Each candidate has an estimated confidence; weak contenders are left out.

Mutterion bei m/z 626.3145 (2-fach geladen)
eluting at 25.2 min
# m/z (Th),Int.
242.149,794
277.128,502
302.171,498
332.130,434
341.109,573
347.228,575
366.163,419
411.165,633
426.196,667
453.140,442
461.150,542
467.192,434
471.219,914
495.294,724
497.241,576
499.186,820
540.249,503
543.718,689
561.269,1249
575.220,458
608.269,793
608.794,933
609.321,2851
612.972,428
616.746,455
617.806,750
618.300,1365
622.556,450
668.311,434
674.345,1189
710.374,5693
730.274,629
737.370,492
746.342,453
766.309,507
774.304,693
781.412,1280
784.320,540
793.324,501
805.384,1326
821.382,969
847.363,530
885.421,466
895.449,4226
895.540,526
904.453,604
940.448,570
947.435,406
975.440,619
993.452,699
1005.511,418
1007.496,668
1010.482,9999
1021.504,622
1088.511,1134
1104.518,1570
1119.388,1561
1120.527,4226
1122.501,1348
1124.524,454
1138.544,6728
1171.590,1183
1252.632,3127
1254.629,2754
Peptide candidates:
  IQDNATDFTVK (very high)
Elemental formula: C54H86N14O20; Theoretical neutral mass: 1250.6143 Da; Explained intensity: 52%; Taxon: Flavobacterium johnsoniae; Precursor neutral mass: 1250.614 Da
Peak identities: 347.23 -> y3 +TVK; 609.32 -> y5 +DF; 710.37 -> y6 +T; 781.41 -> y7 +A; 895.45 -> y8 +N; 1010.48 -> y9 +D; 1138.54 -> y10 +Q; 242.15 -> b2 +IQ; 471.22 -> b4 +DN; 993.45 -> y9-NH3; 1120.53 -> y10-H2O; 561.27 -> y10-NH3++; 1088.51 -> b10-NH3; 617.81 -> p-NH3++

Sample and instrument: The sample material stems from Flavobacterium johnsoniae. Protease for the digest: trypsin. Acquired on timsTOF Pro.